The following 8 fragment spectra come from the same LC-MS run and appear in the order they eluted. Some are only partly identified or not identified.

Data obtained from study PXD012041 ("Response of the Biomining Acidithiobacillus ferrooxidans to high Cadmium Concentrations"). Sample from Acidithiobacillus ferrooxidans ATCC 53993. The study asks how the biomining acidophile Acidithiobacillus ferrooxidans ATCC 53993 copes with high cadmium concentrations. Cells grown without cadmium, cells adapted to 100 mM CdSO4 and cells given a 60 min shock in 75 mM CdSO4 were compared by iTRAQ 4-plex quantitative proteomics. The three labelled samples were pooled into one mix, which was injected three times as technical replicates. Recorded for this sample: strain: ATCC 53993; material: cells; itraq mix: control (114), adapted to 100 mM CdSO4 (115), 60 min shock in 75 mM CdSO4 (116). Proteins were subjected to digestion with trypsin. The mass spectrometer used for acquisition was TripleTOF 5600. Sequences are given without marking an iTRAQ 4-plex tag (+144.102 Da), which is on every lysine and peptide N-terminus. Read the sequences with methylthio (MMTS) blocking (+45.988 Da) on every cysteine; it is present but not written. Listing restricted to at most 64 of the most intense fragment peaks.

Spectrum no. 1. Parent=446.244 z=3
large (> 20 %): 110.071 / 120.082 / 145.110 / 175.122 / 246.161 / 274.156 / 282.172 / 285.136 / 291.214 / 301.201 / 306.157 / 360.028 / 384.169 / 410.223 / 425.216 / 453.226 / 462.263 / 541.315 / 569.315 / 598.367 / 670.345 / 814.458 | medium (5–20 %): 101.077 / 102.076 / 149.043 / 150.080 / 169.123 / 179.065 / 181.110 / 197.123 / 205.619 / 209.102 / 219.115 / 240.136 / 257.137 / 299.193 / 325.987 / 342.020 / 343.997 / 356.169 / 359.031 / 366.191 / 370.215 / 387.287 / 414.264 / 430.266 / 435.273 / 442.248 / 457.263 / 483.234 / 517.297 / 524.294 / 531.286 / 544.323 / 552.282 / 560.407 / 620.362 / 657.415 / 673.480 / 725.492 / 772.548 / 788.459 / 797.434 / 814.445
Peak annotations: nothing assigned
Ranked matches: no reliable match

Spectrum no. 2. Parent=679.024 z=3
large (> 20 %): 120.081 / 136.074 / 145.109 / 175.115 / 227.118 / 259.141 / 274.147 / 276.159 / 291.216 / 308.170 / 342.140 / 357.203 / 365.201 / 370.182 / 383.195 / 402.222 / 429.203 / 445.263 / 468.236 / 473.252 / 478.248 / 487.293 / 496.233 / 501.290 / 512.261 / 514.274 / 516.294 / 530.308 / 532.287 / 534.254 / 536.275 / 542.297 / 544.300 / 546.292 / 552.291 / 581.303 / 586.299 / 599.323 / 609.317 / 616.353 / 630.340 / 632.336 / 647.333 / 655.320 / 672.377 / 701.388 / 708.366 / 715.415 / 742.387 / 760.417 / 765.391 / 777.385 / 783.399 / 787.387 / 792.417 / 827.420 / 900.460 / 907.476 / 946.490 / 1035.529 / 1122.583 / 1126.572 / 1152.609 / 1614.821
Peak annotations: 175.115 [y1]; 616.353 [y5]; 715.415 [y6]; 742.387 [y14++]; 1614.821 [y15]; 308.170 [b1]; 552.291 [b3]; 609.317 [b4]; 765.391 [b6]; 599.323 [y5-NH3]; 1152.609 [y10-NH3]; 136.074 [imm. Y]; 145.109 [whole tag]
Ranked matches:
1. YLMGVGTPEDLVEGVRR (prob. 90%)

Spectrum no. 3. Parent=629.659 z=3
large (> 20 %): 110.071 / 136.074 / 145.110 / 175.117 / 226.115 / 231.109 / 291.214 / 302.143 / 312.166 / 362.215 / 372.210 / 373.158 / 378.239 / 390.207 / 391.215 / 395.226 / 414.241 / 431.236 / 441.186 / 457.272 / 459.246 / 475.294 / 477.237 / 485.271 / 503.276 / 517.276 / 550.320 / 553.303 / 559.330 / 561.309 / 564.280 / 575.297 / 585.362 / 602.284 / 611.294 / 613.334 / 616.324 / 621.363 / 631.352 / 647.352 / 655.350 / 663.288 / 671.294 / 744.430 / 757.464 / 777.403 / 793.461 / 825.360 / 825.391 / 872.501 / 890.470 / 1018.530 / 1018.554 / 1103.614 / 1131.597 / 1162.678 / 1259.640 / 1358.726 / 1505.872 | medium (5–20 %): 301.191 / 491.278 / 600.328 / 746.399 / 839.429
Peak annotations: nothing assigned
Ranked matches: no peptide assigned

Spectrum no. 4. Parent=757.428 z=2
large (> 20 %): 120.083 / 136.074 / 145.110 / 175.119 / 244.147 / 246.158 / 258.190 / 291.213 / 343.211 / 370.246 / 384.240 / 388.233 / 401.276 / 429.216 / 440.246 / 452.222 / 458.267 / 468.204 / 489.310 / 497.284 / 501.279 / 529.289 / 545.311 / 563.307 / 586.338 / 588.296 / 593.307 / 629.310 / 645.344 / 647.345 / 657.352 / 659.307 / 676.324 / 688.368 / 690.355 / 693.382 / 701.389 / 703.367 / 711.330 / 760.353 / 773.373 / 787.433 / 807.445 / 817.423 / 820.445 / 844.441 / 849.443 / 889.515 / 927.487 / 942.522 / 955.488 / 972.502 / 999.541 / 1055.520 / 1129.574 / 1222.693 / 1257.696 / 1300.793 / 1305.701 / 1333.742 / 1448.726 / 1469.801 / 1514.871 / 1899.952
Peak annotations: nothing assigned
Ranked matches: unknown

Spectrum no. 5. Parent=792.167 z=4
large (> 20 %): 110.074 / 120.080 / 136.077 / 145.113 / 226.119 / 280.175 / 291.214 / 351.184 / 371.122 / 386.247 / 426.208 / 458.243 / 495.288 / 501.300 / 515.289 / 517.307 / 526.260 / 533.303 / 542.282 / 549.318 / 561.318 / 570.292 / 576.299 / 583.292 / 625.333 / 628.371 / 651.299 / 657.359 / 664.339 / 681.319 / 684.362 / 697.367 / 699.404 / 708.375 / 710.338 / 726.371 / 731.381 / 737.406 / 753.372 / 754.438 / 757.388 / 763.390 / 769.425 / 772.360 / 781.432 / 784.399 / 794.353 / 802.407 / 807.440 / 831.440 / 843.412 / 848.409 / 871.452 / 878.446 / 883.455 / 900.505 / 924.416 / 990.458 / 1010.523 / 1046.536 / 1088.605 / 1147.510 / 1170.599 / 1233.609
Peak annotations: 769.425 [y7]; 386.247 [b2]; 515.289 [b3]; 628.371 [b4]; 699.404 [b5]; 848.409 [b6]; 136.077 [imm. Y]
Ranked matches:
1. LQEIACHLQERDGLPAGYVIPALQNAR (prob. 60%)

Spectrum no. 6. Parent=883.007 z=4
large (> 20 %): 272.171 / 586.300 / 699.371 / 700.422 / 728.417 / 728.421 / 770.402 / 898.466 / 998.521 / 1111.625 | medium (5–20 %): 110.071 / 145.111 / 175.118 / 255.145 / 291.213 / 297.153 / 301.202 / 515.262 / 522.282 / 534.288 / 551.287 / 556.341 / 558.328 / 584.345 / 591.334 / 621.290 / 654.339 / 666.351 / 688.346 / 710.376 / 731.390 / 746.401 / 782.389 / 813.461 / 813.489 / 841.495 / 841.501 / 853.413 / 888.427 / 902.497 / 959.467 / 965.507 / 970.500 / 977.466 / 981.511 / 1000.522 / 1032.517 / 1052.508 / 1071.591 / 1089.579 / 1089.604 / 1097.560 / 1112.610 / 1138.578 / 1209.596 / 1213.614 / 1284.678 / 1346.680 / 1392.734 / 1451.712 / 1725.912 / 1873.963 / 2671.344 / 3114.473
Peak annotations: nothing assigned
Ranked matches: unknown

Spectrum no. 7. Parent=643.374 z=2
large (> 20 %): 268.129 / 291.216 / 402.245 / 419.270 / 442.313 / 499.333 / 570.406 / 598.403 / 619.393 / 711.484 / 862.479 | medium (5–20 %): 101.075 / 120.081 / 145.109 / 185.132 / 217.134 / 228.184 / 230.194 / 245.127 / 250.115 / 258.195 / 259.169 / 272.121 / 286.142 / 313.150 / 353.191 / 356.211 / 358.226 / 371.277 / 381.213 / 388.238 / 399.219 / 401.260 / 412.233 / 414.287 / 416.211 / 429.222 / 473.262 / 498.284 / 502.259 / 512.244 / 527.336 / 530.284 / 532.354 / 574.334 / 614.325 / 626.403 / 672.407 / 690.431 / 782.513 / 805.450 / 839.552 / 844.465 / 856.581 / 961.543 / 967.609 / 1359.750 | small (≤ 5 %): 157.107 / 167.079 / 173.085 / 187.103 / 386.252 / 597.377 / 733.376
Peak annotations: nothing assigned
Ranked matches: not identified

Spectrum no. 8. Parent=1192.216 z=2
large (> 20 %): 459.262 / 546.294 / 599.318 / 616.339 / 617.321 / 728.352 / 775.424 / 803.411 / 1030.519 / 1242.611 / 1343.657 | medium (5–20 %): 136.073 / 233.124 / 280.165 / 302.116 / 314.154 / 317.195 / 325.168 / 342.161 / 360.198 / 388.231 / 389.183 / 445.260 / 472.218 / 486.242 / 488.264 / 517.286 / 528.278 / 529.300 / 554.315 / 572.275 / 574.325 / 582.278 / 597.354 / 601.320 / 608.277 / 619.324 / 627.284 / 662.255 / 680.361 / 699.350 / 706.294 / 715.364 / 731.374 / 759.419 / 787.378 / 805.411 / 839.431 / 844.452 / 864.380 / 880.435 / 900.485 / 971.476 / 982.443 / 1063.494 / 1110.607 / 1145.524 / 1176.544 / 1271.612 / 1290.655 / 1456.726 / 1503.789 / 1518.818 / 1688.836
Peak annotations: nothing assigned
Ranked matches: no reliable match